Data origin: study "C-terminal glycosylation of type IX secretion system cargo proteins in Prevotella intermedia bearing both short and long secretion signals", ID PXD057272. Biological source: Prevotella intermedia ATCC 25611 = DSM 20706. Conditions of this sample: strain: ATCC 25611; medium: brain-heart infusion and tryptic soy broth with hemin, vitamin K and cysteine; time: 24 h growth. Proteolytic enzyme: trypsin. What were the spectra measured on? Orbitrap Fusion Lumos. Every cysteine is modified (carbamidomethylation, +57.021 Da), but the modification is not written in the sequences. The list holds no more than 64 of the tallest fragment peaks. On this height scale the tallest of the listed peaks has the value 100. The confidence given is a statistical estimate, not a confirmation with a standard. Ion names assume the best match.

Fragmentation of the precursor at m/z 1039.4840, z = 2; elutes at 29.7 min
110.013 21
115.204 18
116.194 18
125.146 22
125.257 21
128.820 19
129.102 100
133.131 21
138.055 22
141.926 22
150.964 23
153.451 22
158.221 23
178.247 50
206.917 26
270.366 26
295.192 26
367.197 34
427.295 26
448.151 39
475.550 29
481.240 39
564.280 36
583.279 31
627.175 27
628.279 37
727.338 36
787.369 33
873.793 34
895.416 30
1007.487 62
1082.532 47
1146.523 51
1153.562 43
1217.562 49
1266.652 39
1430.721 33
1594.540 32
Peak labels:
367.197,y3
481.240,y4
628.279,y5
1146.523,y10
1217.562,y11
448.151,b4
129.102,y1-H2O
564.280,y5-CH4SO
727.338,y6-CH4SO
1082.532,y10-CH4SO
1153.562,y11-CH4SO
1266.652,y12-CH4SO
1007.487,prec-CH4SO²⁺
Matches:
* AM(ox)NDKATLAGGIQYM(ox)NYGK (prob. 0.90)
Modified residues: oxidation on M2 and oxidation on M15
Chemical formula: C88H140N24O30S2
Calculated mass: 2076.9609 Da
Precursor mass error: -3.6 ppm
Explained intensity: 48%
Bonds covered: 6 of 18
Stretches of unproven order: A1-D4, K5-L8, G10-Y14, Y17-K19